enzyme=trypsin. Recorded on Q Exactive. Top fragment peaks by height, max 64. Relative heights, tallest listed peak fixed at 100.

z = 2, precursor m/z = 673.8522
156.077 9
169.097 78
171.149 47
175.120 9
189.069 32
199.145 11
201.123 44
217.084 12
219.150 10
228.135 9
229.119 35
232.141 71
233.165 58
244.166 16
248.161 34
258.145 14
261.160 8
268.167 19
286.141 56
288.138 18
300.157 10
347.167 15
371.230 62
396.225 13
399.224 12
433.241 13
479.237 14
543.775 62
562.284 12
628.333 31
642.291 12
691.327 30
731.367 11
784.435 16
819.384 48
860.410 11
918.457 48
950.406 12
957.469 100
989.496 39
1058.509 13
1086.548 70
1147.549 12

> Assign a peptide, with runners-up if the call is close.
1) LFPAVQEEGQTK [almost certain, 99%]

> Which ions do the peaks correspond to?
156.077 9 unassigned
169.097 78 unassigned
171.149 47 unassigned
175.120 9 unassigned
189.069 32 unassigned
199.145 11 unassigned
201.123 44 unassigned
217.084 12 unassigned
219.150 10 unassigned
228.135 9 unassigned
229.119 35 unassigned
232.141 71 unassigned
233.165 58 a2+
244.166 16 unassigned
248.161 34 y2+
258.145 14 unassigned
261.160 8 b2+
268.167 19 int PAV
286.141 56 unassigned
288.138 18 unassigned
300.157 10 unassigned
347.167 15 unassigned
371.230 62 unassigned
396.225 13 int PAVQ
399.224 12 unassigned
433.241 13 y4+
479.237 14 unassigned
543.775 62 y10++
562.284 12 y5+
628.333 31 unassigned
642.291 12 unassigned
691.327 30 y6+
731.367 11 unassigned
784.435 16 unassigned
819.384 48 y7+
860.410 11 unassigned
918.457 48 y8+
950.406 12 unassigned
957.469 100 unassigned
989.496 39 y9+
1058.509 13 unassigned
1086.548 70 y10+
1147.549 12 unassigned

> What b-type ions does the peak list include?
b2.

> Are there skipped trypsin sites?
No, none.

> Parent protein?
Clathrin adaptor complex subunit (APM2, B8BXI4, Thalassiosira pseudonana), residues 283 to 294.